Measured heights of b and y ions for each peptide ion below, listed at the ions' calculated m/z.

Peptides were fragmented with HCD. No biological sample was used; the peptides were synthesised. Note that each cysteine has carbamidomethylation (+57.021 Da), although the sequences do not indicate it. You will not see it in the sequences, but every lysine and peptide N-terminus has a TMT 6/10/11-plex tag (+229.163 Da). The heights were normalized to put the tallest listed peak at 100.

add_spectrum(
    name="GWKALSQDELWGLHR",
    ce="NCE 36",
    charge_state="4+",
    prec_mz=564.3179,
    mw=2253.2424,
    ms2={156.593: (1, "y2++"), 175.119: (15, "y1"), 241.645: (2, "y4++"), 287.192: (1, "b1"), 312.178: (6, "y2"), 334.685: (4, "y5++"), 391.227: (2, "y6++"), 415.768: (9, "b3++"), 425.262: (6, "y3"), 451.287: (28, "b4++"), 473.271: (2, "b2"), 482.283: (58, "y4"), 507.829: (33, "b5++"), 551.345: (22, "b6++"), 615.374: (14, "b7++"), 668.363: (68, "y5"), 672.887: (100, "b8++"), 737.409: (88, "b9++"), 781.447: (16, "y6"), 793.951: (15, "b10++"), 910.489: (4, "y7"), 1025.516: (6, "y8")}
)

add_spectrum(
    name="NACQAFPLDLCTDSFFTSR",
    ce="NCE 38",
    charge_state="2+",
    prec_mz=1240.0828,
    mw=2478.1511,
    ms2={175.119: (15, "y1"), 262.151: (6, "y2"), 344.213: (55, "b1"), 363.199: (8, "y3"), 415.250: (36, "b2"), 510.267: (10, "y4"), 575.281: (40, "b3"), 657.336: (6, "y5"), 703.339: (81, "b4"), 744.367: (92, "y6"), 774.377: (100, "b5"), 859.394: (7, "y7"), 921.445: (69, "b6"), 960.442: (5, "y8"), 1120.473: (8, "y9"), 1131.582: (6, "b8"), 1233.557: (44, "y10"), 1246.609: (15, "b9"), 1348.584: (7, "y11"), 1558.721: (21, "y13"), 1705.789: (5, "y14")}
)

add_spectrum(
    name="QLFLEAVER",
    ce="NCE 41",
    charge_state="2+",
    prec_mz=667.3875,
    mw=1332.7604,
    ms2={175.119: (100, "y1"), 304.162: (9, "y2"), 358.229: (78, "b1"), 403.230: (5, "y3"), 471.313: (54, "b2"), 474.267: (50, "y4"), 603.310: (10, "y5"), 618.381: (70, "b3"), 716.394: (15, "y6"), 731.465: (46, "b4"), 860.508: (68, "b5"), 863.462: (29, "y7"), 931.545: (40, "b6"), 976.546: (33, "y8"), 1030.613: (8, "b7")}
)